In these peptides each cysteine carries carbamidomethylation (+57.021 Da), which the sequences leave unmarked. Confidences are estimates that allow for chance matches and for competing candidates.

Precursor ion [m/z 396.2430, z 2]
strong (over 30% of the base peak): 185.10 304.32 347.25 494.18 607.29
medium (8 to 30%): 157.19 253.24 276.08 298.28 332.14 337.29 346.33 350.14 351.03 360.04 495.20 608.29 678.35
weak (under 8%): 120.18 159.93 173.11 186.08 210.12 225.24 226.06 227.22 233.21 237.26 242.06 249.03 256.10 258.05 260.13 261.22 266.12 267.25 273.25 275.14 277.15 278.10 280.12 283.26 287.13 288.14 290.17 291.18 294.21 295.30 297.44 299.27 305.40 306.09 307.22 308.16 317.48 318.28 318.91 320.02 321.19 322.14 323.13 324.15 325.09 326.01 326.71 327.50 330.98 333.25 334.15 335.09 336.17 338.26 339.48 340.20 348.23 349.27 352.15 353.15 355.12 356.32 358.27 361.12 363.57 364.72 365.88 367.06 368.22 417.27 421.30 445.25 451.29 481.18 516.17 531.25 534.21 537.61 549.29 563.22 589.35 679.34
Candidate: LAIFATR
Confidence: very strong, 98%
Alternatives: none
Mods: none; Monoisotopic mass: 790.4701 Da; Explained intensity: 56%; Backbone bonds with an ion: 5 of 6; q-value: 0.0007; Observed mass: 790.471 Da; Order not fixed by the main ion series: T6-R7
Annotated peaks: {"157.19": "a2", "185.10": "b2", "276.08": "y2", "280.12": "b3-H2O", "298.28": "b3", "304.32": "y5^2", "347.25": "y3", "445.25": "b4", "494.18": "y4", "495.20": "y4 13C", "607.29": "y5", "608.29": "y5 13C", "678.35": "y6", "679.34": "y6 13C"}

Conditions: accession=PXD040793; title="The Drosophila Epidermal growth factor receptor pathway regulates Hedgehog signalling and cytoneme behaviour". Source organism: Drosophila melanogaster. Conditions of this sample: material: whole larvae; genotype: act-Gal4, Gal80ts > UAS-Ihog-RFP; treatment: RFP-Trap pull-down of Ihog-RFP; time: 18 h transgene expression; extract: RFP-Trap immunoprecipitate. Proteolysis was carried out with trypsin. Fragment spectra were generated by CID and measured on LTQ Orbitrap Velos. Low-resolution MS/MS; allow 0.5 m/z on fragment masses.